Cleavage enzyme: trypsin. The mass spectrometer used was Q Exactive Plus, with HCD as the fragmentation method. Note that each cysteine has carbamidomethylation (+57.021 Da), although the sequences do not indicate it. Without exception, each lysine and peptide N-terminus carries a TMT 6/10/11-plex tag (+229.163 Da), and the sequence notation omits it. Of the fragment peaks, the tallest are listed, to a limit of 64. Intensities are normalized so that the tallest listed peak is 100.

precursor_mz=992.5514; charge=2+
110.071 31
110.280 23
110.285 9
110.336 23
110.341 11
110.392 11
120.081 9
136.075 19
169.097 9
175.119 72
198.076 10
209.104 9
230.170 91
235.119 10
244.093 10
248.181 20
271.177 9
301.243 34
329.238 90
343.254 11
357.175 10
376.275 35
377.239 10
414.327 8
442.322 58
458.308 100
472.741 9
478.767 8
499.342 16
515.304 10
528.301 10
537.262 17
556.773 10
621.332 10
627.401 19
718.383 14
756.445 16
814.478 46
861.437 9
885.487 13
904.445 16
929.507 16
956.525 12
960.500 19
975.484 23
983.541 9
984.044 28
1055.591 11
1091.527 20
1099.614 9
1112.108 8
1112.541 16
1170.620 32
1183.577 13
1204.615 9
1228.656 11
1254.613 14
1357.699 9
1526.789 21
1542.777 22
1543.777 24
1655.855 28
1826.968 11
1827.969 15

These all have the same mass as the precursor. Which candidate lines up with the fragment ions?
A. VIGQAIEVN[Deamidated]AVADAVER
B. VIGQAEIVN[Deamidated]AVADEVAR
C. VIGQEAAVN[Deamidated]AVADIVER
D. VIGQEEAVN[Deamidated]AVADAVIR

VIGQEEAVN[Deamidated]AVADAVIR, choice D.

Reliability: 0.99
Peak labels: y(4)+ = 458.31, whole tag = 230.17, b(1)+ = 329.24, y(1)+ = 175.12, b(2)+ = 442.32, y(8)+ = 814.48, a(1)+ = 301.24, b(9)+ = 1170.62, prec-NH3++ = 984.04, y(16)+ = 1655.86, y(15)+ isotope = 1543.78, y(15)+ = 1542.78, b(13)+ = 1526.79, b(4)+ = 627.40, b(3)+ = 499.34, b(5)+ = 756.45, y(9)+ = 929.51, b(6)+ = 885.49, b(7)+ = 956.53, b(8)+ = 1055.59, y(12)+ = 1228.66, internal AVN[Deamidated]A = 357.18, prec-H2O++ = 983.54, y(13)+ = 1357.70, y(2)-NH3+ = 271.18, y(11)+ = 1099.61, a(2)+ = 414.33